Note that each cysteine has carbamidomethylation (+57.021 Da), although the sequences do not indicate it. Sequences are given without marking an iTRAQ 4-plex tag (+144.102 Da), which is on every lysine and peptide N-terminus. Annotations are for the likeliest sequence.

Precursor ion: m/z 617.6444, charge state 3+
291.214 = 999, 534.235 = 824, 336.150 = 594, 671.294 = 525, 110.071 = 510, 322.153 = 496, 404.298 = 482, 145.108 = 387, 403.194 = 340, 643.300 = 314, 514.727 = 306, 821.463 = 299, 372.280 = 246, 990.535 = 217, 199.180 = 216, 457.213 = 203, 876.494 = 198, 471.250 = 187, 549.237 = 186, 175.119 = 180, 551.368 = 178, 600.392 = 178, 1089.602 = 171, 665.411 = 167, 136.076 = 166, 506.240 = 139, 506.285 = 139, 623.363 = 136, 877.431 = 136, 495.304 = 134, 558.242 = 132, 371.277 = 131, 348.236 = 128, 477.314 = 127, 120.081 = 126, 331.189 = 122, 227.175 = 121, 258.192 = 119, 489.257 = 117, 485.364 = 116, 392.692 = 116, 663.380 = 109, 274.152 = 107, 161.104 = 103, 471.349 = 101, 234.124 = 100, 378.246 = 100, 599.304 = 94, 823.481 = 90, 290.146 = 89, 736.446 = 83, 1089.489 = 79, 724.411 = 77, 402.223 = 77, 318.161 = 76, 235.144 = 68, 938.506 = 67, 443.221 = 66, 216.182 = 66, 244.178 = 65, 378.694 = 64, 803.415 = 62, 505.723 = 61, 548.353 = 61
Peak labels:
- 291.214: y1
- 404.298: y2
- 551.368: y3
- 665.411: y4
- 736.446: y5
- 823.481: y6
- 938.506: y7
- 274.152: b1
- 403.194: b2
- 534.235: b3
- 671.294: b4
- 336.150: b4^2+
- 392.692: b5^2+
- 457.213: b6^2+
- 514.727: b7^2+
- 558.242: b8^2+
- 505.723: b7-18^2+
- 549.237: b8-18^2+
- 506.240: a3
- 643.300: a4
- 110.071: immonium H
- 120.081: immonium F
- 145.108: cleaved tag
Leading candidate: EEMHLEDSANFIK
Est. probability: 99%
Modified residues: only the fixed ones
Formula: C75[13C]6H127N19[15N]2O26S
Error: -0.5 ppm
Backbone bonds with an ion: 12 of 12
Organism: Mus musculus
Observed mass: 1849.911 Da
Order taken from the database: none

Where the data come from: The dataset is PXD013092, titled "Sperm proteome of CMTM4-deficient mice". The sample was obtained from Mus musculus. Conditions of this sample: material: sperm; itraq mix: Cmtm4 knockout and wild type. Protein cleavage by trypsin. For these measurements the instrument was Q Exactive.